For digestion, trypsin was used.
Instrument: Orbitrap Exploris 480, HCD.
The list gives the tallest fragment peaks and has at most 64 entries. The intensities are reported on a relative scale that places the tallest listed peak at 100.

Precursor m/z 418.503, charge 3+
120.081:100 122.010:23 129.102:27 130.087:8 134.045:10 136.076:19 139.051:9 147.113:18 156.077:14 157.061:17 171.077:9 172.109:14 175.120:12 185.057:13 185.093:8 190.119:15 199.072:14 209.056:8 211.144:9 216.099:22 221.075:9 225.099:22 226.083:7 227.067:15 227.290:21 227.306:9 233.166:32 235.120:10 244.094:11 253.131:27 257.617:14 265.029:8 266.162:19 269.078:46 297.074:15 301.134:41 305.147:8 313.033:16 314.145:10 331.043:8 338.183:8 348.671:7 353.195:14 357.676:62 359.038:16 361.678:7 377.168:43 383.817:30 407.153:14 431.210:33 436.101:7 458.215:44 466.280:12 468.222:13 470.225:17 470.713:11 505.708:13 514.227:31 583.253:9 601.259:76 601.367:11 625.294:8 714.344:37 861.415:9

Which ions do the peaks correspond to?
120.08 (immonium F) | 134.05 (y1+) | 216.10 (a2+) | 225.10 (internal SH) | 226.08 (b2-H2O+) | 227.07 (b2-NH3+) | 244.09 (b2+) | 257.62 (y4++) | 266.16 (internal HK) | 269.08 (internal C[+45.9877]F-CO) | 297.07 (internal C[+45.9877]F) | 301.13 (y5++) | 338.18 (internal LSH) | 348.67 (y6-H2O++) | 353.20 (internal SHK) | 357.68 (y6++) | 377.17 (y3+) | 431.21 (y7++) | 466.28 (internal LSHK) | 468.22 (internal SHKD) | 505.71 (y8++) | 514.23 (y4+) | 583.25 (y5-H2O+) | 601.26 (y5+) | 714.34 (y6+) | 861.42 (y7+)

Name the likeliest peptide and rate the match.
NEC[+45.9877]FLSHKDD (very high)

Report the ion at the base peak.
m/z 120.081 = immonium F; the immonium ion of phenylalanine.

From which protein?
Albumin (ALB, P02769, Bos taurus), residues 123 to 132.

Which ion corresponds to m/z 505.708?
That peak, m/z 505.708, is y8++: the last 8 residues (CFLSHKDD), charge 2+.